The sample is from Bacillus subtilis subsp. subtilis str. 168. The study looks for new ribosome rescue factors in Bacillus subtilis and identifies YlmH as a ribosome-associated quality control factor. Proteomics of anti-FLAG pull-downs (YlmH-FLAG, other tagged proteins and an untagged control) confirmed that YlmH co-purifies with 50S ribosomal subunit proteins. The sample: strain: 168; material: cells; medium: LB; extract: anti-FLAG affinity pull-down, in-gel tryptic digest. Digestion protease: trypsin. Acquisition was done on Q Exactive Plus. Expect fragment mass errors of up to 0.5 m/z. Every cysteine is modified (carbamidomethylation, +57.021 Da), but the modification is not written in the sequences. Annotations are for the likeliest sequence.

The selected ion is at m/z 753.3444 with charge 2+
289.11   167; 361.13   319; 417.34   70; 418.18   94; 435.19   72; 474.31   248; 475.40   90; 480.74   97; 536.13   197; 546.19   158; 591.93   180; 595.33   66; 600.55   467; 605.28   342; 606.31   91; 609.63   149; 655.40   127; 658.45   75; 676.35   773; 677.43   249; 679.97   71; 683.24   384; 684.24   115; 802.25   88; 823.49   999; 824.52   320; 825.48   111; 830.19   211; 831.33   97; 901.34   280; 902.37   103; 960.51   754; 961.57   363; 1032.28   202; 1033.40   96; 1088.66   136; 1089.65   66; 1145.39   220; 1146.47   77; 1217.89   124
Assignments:
y3: 361.13
y4: 474.31
y5: 605.28
y6: 676.35
y7: 823.49
y8: 960.51
y8++: 480.74
y9: 1088.66
y10++: 609.63
b2: 289.11
b3: 418.18
b4: 546.19
b5: 683.24
b6: 830.19
b7: 901.34
b8: 1032.28
b9: 1145.39
a5: 655.40
y4 isotope: 475.40
y5 isotope: 606.31
y6 isotope: 677.43
b5 isotope: 684.24
y7 isotope: 824.52
b6 isotope: 831.33
b7 isotope: 902.37
y8 isotope: 961.57
b8 isotope: 1033.40
y9 isotope: 1089.65
b9 isotope: 1146.47
Peptide call: (+26.02)-FDEQHFAMIGER
Conf.: moderate